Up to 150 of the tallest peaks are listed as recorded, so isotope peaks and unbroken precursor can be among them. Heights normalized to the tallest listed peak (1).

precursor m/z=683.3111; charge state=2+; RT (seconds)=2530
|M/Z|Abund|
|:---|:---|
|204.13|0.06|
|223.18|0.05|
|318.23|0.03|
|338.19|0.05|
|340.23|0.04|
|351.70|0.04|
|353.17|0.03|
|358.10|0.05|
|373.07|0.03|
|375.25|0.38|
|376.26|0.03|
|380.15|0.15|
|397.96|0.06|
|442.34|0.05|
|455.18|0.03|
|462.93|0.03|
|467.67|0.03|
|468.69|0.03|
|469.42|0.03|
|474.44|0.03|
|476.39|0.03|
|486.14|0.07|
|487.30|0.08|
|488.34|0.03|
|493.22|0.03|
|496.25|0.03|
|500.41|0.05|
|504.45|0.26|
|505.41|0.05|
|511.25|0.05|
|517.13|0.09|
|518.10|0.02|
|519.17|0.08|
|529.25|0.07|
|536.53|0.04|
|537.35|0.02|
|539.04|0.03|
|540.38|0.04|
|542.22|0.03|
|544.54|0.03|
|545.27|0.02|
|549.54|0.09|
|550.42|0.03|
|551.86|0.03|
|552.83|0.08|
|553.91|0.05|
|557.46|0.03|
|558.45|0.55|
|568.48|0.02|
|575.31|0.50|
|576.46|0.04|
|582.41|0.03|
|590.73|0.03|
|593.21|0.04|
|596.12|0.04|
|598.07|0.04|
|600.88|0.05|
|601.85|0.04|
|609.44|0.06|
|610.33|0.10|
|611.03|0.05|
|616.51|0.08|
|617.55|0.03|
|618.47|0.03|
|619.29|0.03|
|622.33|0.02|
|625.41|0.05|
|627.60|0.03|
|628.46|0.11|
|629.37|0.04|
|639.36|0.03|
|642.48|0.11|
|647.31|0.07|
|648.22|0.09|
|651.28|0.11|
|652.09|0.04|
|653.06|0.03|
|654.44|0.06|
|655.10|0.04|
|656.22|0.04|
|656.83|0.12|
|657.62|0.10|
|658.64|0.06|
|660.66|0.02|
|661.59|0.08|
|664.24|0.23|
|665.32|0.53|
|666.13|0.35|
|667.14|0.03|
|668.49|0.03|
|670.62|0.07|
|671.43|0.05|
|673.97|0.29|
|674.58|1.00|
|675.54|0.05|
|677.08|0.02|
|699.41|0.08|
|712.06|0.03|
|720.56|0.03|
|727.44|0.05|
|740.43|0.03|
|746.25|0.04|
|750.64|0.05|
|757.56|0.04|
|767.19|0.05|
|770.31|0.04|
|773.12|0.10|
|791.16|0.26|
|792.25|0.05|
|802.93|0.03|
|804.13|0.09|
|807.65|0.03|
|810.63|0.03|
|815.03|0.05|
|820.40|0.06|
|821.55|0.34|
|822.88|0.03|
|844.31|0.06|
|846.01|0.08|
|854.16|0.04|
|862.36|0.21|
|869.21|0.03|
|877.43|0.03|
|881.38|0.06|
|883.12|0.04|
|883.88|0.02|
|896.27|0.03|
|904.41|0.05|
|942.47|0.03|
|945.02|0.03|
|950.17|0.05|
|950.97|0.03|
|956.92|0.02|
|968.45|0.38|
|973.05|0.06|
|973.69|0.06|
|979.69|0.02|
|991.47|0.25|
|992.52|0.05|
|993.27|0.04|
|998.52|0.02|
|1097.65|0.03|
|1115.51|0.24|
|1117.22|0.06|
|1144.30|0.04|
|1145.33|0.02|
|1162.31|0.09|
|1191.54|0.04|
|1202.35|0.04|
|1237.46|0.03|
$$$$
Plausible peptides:
1) YSFFM[+15.9949]VAEGNGK: 0.99
Modified residues: oxidation on M5 | Molecular formula: C62H88N14O19S | Error: +0.4 ppm | Backbone bonds with an ion: 8 of 11
Peak labels: y(2) (204.13); y(3) (318.23); y(4) (375.25); y(5) (504.45); y(6) (575.31); y(8) (821.55); y(9) (968.45); y(10) (1115.51); y(10)^2 (558.45); b(4) (545.27); b(7) (862.36); b(8) (991.47); y(10)-18^2 (549.54); b(3)-18 (380.15); a(2) (223.18); a(5) (664.24); precursor-18^2 (674.58); y(4) iso1 (376.26); y(5) iso1 (505.41); y(6) iso1 (576.46); b(8) iso1 (992.52)

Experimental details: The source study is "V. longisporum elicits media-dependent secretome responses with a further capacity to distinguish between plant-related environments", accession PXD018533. The sample was prepared from Verticillium longisporum. Recorded for this sample: strain: Vl43; material: culture supernatant (exoproteome); medium: simulated xylem medium; time: 4 days in test medium after 4 days pre-culture. Digest: trypsin. The measurements used LTQ Orbitrap Velos as the mass spectrometer and CID for fragmentation. Fragment m/z values are accurate only to about 0.5.